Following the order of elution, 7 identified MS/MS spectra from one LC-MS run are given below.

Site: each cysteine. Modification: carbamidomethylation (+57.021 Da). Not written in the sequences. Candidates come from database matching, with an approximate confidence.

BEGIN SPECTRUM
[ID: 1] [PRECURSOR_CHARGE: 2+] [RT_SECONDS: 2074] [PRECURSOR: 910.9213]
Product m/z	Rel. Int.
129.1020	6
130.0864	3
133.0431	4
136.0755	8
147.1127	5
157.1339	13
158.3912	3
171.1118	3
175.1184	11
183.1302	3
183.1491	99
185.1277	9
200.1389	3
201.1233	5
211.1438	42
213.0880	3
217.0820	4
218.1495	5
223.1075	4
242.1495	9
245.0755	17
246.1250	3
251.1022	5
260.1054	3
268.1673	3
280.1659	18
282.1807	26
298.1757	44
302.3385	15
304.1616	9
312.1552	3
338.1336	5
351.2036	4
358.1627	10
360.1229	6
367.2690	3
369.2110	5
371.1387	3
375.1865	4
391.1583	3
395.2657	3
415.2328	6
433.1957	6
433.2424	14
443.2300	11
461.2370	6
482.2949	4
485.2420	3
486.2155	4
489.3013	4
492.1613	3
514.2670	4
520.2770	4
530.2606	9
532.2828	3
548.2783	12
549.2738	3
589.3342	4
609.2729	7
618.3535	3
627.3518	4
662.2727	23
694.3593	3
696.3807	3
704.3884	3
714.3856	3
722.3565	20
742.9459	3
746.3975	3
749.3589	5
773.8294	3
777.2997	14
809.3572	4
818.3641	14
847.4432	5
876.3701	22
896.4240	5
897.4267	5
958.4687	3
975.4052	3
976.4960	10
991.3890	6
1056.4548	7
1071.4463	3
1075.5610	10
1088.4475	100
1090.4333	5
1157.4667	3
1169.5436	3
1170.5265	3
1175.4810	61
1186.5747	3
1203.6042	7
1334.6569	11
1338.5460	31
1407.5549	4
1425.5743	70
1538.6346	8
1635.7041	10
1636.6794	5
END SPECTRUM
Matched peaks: y1 +R at 175.1184, y2 +E at 304.1616, y3 +E at 433.1957, y5 +ND at 662.2727, y6 +D at 777.2997, y7 +V at 876.3701, y8 +D at 991.3890, y9 +P at 1088.4475, y10 +S at 1175.4810, y11 +Y at 1338.5460, y12 +S at 1425.5743, y13 +I at 1538.6346, y14 +P at 1635.7041, y14²⁺ at 818.3641, b2 +AL at 185.1277, b3 +P at 282.1807, b4 +I at 395.2657, b5 +S at 482.2949, y10-H2O at 1157.4667, y12-H2O at 1407.5549, y14-H2O²⁺ at 809.3572, b6-H2O at 627.3518, b7-H2O at 714.3856, a2 at 157.1339, a4 at 367.2690, internal-LP-CO at 183.1491, internal-IS at 201.1233, internal-LP at 211.1438, internal-PD at 213.0880, internal-DE-CO at 217.0820, internal-SY-CO at 223.1075, internal-DE at 245.0755, internal-SY at 251.1022, internal-PIS-H2O at 280.1659, internal-PIS at 298.1757, internal-PDV at 312.1552, internal-SYS at 338.1336, internal-PISY at 461.2370, Imm-Y at 136.0755
Likeliest peptide: ALPISYSPDVDNDEER with an M+1 precursor [almost certain, 99%]
Calculated monoisotopic mass: 1818.8272 Da

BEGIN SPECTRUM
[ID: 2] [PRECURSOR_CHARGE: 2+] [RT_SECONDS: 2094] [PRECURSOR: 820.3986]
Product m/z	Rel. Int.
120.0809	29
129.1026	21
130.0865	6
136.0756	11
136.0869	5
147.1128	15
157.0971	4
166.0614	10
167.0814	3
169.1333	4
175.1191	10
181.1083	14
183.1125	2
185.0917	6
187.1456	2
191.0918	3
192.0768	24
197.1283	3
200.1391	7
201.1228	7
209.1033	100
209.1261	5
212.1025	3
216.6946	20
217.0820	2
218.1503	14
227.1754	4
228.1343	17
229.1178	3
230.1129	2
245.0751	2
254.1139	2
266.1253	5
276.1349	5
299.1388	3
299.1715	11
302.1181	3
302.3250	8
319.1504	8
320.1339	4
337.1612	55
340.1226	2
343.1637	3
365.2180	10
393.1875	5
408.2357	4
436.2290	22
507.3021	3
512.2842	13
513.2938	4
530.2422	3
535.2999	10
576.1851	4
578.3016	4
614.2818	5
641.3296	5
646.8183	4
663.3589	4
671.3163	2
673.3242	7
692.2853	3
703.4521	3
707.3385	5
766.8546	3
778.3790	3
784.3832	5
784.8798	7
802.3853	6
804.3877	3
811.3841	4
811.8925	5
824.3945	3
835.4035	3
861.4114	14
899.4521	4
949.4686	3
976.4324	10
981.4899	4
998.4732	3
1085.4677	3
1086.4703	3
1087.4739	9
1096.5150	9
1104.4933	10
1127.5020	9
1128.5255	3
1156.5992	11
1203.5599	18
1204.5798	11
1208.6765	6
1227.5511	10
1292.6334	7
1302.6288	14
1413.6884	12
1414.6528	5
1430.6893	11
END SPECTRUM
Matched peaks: y1 +K at 147.1128, y2 +A at 218.1503, y3 +F at 365.2180, y4 +F at 512.2842, y5 +E at 641.3296, y6 +Y at 804.3877, y7 +G at 861.4114, y8 +D at 976.4324, y9 +Q at 1104.4933, y10 +V at 1203.5599, y11 +V at 1302.6288, y12 +Q at 1430.6893, y13²⁺ +H at 784.3832, b2 +AH at 209.1033, b3 +Q at 337.1612, b4 +V at 436.2290, b5 +V at 535.2999, b6 +Q at 663.3589, b7 +D at 778.3790, b8 +G at 835.4035, b9 +Y at 998.4732, b10 +E at 1127.5020, y1-H2O at 129.1026, y1-NH3 at 130.0865, y2-H2O at 200.1391, y2-NH3 at 201.1228, y9-H2O at 1086.4703, y9-NH3 at 1087.4739, y12-NH3 at 1413.6884, y12-NH3²⁺ at 707.3385, b2-H2O at 191.0918, b3-H2O at 319.1504, b3-NH3 at 320.1339, a2 at 181.1083, a4 at 408.2357, a5 at 507.3021, precursor-NH3²⁺ at 811.3841, internal-QV at 228.1343, internal-HQ at 266.1253, Imm-F at 120.0809, Imm-Y at 136.0756, y13²⁺+i at 784.8798, precursor-NH3²⁺+i at 811.8925
Likeliest peptide: AHQVVQDGYEFFAK with an M+1 precursor [almost certain, 99%]
Calculated monoisotopic mass: 1637.7838 Da
Taxon: Giardia duodenalis

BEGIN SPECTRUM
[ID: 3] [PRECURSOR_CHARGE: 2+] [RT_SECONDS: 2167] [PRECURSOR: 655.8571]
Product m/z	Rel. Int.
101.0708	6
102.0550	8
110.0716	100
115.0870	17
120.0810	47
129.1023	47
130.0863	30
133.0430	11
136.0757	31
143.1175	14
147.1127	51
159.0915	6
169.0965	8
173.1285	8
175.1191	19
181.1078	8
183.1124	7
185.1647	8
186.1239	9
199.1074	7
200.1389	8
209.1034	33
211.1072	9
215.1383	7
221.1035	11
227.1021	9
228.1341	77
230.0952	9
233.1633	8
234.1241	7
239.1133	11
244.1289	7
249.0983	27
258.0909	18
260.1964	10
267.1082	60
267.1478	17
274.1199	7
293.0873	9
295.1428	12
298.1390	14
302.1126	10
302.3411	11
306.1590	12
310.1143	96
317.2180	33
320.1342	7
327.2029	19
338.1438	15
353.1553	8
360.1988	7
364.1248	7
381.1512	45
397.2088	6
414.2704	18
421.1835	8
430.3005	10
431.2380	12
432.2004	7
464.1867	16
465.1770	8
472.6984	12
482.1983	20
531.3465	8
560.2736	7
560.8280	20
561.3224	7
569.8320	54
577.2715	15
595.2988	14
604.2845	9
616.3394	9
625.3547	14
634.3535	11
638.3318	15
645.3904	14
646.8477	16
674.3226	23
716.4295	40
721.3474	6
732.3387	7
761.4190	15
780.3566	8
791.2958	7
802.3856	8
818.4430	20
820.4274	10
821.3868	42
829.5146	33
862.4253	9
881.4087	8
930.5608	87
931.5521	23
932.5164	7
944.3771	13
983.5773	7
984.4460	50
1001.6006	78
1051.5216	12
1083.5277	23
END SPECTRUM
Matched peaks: y1 +K at 147.1127, y2 +I at 260.1964, y3 +G at 317.2180, y4 +L at 430.3005, y5 +T at 531.3465, y6 +N at 645.3904, y7 +A at 716.4295, y8 +L at 829.5146, y9 +T at 930.5608, y10 +A at 1001.6006, y11²⁺ +H at 569.8320, b2 +[+43.0058]-EH at 310.1143, b3 +A at 381.1512, b4 +T at 482.1983, b7 +LAN at 780.3566, b8 +T at 881.4087, b10 +LG at 1051.5216, y1-H2O at 129.1023, y1-NH3 at 130.0863, y11-H2O²⁺ at 560.8280, y11-NH3²⁺ at 561.3224, b4-H2O at 464.1867, b5-H2O at 577.2715, b8-H2O²⁺ at 432.2004, a3 at 353.1553, precursor-H2O²⁺ at 646.8477, internal-HA-CO at 181.1078, internal-HA at 209.1034, internal-TL at 215.1383, Imm-E at 102.0550, Imm-H at 110.0716
Likeliest peptide: [+43.0058]-EHATLANTLGIK [highly likely, 90%]
Calculated monoisotopic mass: 1309.6990 Da
Precursor error: +0.5 ppm
Taxon: Giardia duodenalis

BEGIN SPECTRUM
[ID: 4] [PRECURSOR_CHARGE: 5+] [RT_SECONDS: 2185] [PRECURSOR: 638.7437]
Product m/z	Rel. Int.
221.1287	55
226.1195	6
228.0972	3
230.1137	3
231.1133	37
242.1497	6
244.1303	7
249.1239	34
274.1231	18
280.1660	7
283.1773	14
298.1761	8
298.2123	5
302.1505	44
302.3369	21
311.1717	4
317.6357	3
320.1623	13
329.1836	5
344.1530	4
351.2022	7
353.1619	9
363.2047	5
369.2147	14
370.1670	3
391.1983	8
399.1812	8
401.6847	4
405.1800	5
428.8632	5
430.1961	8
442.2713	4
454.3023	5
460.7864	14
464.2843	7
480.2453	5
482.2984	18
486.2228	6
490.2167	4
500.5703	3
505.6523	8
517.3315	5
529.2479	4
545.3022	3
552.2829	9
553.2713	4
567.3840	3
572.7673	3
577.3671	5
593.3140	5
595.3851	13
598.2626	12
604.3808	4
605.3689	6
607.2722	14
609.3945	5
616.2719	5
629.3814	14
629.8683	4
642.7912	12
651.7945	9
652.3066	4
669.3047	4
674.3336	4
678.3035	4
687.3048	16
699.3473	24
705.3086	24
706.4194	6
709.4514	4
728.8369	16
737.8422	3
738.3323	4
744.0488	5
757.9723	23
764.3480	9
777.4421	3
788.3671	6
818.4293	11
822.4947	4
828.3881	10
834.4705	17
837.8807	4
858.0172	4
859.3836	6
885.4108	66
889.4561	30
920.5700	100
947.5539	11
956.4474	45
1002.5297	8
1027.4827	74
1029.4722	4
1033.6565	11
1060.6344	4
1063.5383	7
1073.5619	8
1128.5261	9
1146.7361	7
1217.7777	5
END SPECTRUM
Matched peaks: y4 at 442.2713, y9 at 920.5700, y9²⁺ at 460.7864, y10 +I at 1033.6565, y10²⁺ at 517.3315, y11 +L at 1146.7361, y12 +A at 1217.7777, y12²⁺ at 609.3945, y14²⁺ +SL at 709.4514, y15²⁺ +P at 757.9723, y15³⁺ at 505.6523, y16²⁺ +E at 822.4947, y17²⁺ +A at 858.0172, y24³⁺ at 777.4421, b3 +HSQ at 353.1619, b4 +H at 490.2167, b5²⁺ +G at 274.1231, b6²⁺ +S at 317.6357, b7 +A at 705.3086, b8²⁺ +P at 401.6847, b9 +G at 859.3836, b9²⁺ at 430.1961, b10 +P at 956.4474, b11²⁺ +T at 529.2479, b12²⁺ +S at 572.7673, b13²⁺ +S at 616.2719, b14²⁺ +A at 651.7945, b15²⁺ +A at 687.3048, b16²⁺ +T at 737.8422, b18²⁺ +AE at 837.8807, b7-H2O²⁺ at 344.1530, b13-H2O²⁺ at 607.2722, b14-H2O²⁺ at 642.7912, b15-H2O²⁺ at 678.3035, b16-H2O²⁺ at 728.8369, b17-H2O²⁺ at 764.3480, internal-APG at 226.1195, internal-SAA at 230.1137, internal-AAT at 244.1303, internal-PSL-H2O at 280.1660, internal-PGK at 283.1773, internal-PSL at 298.1761, internal-LAL at 298.2123, internal-PSLA at 369.2147, internal-PSLAL at 482.2984, internal-PSLALI at 595.3851
Likeliest peptide: HSQHGSAPGPTSSAATAEPSLALIPGKPVAPVR with an M+1 precursor [almost certain, 99%]
Calculated monoisotopic mass: 3187.6738 Da

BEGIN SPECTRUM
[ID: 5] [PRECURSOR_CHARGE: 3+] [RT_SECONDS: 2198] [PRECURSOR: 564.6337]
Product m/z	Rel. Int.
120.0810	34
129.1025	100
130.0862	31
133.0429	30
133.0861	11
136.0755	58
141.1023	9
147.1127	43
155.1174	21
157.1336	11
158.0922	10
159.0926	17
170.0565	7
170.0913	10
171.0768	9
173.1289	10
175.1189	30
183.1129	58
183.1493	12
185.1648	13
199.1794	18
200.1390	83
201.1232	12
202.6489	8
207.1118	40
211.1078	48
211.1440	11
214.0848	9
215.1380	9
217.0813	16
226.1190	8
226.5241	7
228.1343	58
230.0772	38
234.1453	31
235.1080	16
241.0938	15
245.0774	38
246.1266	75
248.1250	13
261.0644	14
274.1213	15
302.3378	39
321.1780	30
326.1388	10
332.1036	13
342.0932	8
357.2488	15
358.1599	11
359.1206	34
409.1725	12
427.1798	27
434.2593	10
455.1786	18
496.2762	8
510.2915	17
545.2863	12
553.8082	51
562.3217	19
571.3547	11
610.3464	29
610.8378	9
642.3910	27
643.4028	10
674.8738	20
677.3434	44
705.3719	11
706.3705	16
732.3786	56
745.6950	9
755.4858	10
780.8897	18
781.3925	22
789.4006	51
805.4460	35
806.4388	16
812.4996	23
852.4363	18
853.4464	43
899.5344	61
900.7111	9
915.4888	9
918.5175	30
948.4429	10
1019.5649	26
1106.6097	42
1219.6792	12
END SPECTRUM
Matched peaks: y1 +K at 147.1127, y2 +S at 234.1453, y3 +S at 321.1780, y4 +L at 434.2593, y5 +Q at 562.3217, y6 +D at 677.3434, y7 +K at 805.4460, y8 +L at 918.5175, y9 +T at 1019.5649, y9²⁺ at 510.2915, y10 +S at 1106.6097, y10²⁺ at 553.8082, y11 +L at 1219.6792, y11²⁺ at 610.3464, y12²⁺ +E at 674.8738, y13²⁺ +D at 732.3786, y14²⁺ +N at 789.4006, b2 +LN at 228.1343, y1-H2O at 129.1025, y1-NH3 at 130.0862, y5-NH3 at 545.2863, y14-NH3²⁺ at 780.8897, b2-NH3 at 211.1078, b3-NH3 at 326.1388, b4-NH3 at 455.1786, a2 at 200.1390, internal-DEL at 358.1599, internal-NDE at 359.1206, y14-NH3²⁺+i at 781.3925
Likeliest peptide: LNDELSTLKDQLSSK with an M+1 precursor [almost certain, 99%]
Calculated monoisotopic mass: 1689.8785 Da

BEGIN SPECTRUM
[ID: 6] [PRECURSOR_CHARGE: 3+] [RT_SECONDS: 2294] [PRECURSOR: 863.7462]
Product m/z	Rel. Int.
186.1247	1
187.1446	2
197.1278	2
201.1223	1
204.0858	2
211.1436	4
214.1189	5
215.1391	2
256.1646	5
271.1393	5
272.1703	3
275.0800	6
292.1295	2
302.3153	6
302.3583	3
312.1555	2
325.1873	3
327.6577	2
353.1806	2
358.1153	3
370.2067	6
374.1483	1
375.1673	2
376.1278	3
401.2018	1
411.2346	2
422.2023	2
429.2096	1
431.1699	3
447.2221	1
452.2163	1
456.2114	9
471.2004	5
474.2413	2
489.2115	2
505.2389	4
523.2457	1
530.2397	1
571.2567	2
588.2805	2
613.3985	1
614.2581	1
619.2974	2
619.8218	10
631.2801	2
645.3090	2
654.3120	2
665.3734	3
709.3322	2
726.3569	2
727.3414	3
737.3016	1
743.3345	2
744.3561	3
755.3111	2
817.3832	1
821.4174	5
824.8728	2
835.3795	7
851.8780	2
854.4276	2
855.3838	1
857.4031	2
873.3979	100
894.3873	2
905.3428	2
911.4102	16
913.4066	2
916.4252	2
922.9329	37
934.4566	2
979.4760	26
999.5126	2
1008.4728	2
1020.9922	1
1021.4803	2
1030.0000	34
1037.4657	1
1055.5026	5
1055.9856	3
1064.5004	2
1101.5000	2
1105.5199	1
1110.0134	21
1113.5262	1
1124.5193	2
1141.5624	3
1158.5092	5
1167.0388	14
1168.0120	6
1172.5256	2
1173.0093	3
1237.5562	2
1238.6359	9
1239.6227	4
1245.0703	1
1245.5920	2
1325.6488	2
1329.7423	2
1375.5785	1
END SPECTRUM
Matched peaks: y4 at 654.3120, y4²⁺ at 327.6577, y7 +GAE at 911.4102, y7²⁺ at 456.2114, y13²⁺ at 743.3345, y14²⁺ +Y at 824.8728, y15²⁺ +P at 873.3979, y16²⁺ +V at 922.9329, y17²⁺ +L at 979.4760, y18²⁺ +T at 1030.0000, y19²⁺ +C at 1110.0134, y20²⁺ +N at 1167.0388, y22²⁺ +GV at 1245.0703, b3 +VGV at 256.1646, b4 +N at 370.2067, b5 +C at 530.2397, b6 +T at 631.2801, b7 +L at 744.3561, y7-NH3 at 894.3873, y18-H2O²⁺ at 1020.9922, y18-NH3²⁺ at 1021.4803, y19-NH3²⁺ at 1101.5000, y20-NH3²⁺ at 1158.5092, b4-NH3 at 353.1806, b6-NH3 at 614.2581, b7-H2O at 726.3569, b7-NH3 at 727.3414, precursor-H2O³⁺ at 857.4031, internal-VN-CO at 186.1247, internal-TL-CO at 187.1446, internal-VP at 197.1278, internal-VN at 214.1189, internal-TL at 215.1391, internal-GVN at 271.1393, internal-NC at 275.0800, internal-NCT-H2O at 358.1153, internal-VNC at 374.1483, internal-CTL at 375.1673, internal-NCT at 376.1278, internal-GVNC at 431.1699, internal-VPYS at 447.2221, internal-NCTL at 489.2115
Likeliest peptide: VGVNCTLVPYSVATTDGAECYRR with an M+1 precursor [almost certain, 99%]
Calculated monoisotopic mass: 2587.2159 Da

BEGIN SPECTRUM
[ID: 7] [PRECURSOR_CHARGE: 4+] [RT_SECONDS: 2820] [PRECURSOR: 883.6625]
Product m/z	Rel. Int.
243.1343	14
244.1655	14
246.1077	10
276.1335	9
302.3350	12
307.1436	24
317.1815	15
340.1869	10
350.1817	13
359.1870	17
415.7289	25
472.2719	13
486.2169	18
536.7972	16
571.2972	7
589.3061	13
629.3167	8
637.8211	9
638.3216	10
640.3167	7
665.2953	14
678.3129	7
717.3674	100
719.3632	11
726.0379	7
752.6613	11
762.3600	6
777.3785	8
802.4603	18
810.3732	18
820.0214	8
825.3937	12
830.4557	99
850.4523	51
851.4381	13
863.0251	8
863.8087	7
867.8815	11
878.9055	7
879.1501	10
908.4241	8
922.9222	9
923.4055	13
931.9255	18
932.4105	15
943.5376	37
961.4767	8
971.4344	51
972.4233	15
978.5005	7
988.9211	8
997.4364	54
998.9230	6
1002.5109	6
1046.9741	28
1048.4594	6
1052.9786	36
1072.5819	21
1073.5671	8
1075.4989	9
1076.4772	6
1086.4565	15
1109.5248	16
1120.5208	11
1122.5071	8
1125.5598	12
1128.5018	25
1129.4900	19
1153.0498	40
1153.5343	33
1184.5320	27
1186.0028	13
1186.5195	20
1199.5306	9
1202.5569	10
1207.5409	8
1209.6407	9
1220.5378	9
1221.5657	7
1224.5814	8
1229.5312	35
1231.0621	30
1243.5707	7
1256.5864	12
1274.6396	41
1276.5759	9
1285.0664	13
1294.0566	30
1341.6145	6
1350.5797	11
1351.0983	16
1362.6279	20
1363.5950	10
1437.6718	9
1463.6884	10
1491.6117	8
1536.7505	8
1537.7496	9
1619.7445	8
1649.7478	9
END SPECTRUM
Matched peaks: y2 +CK at 307.1436, y7 at 971.4344, y7²⁺ at 486.2169, y8 +D at 1086.4565, y9 +L at 1199.5306, y12 +KEY at 1619.7445, y12²⁺ at 810.3732, y13²⁺ +D at 867.8815, y14²⁺ +Q at 931.9255, y15²⁺ +M at 997.4364, y15³⁺ at 665.2953, y16²⁺ +V at 1046.9741, y17²⁺ +Y at 1128.5018, y17³⁺ at 752.6613, y18²⁺ +D at 1186.0028, y19²⁺ +S at 1229.5312, y19³⁺ at 820.0214, y20²⁺ +E at 1294.0566, y20³⁺ at 863.0251, y21²⁺ +L at 1350.5797, b5 at 589.3061, b6 +Q at 717.3674, b6²⁺ at 359.1870, b7 +I at 830.4557, b7²⁺ at 415.7289, b8 +L at 943.5376, b8²⁺ at 472.2719, b9 +E at 1072.5819, b9²⁺ at 536.7972, b11 +SD at 1274.6396, b11²⁺ at 637.8211, b12²⁺ +Y at 719.3632, b13 +V at 1536.7505, y14-H2O²⁺ at 922.9222, y14-NH3²⁺ at 923.4055, y15-NH3²⁺ at 988.9211, y19-H2O²⁺ at 1220.5378, y20-H2O²⁺ at 1285.0664, y21-H2O²⁺ at 1341.6145, b5-H2O at 571.2972, b6-H2O²⁺ at 350.1817, b11-NH3²⁺ at 629.3167, b14-H2O²⁺ at 825.3937, b18-H2O²⁺ at 1075.4989, a7 at 802.4603, precursor-NH3⁴⁺ at 878.9055, internal-LE at 243.1343, b11²⁺+i at 638.3216, precursor-NH3⁴⁺+i at 879.1501, b13+i at 1537.7496
Likeliest peptide: RPSFTQILESDYVMQDKEYLDSYREECK with an M+2 precursor [almost certain, 99%]
Calculated monoisotopic mass: 3528.6177 Da
Taxon: Giardia duodenalis

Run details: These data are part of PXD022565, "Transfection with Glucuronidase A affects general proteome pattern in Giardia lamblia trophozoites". The biological material was derived from Giardia duodenalis assemblage B. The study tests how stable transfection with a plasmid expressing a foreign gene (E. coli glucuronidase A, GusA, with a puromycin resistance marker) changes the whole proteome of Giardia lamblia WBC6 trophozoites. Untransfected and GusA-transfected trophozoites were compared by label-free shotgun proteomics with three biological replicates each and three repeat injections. The sample: strain: WBC6; material: trophozoites; genotype: wild type (untransfected); medium: modified TYI-S-33. Digestion of the proteins employed trypsin. Spectra were recorded on Q Exactive HF using HCD fragmentation.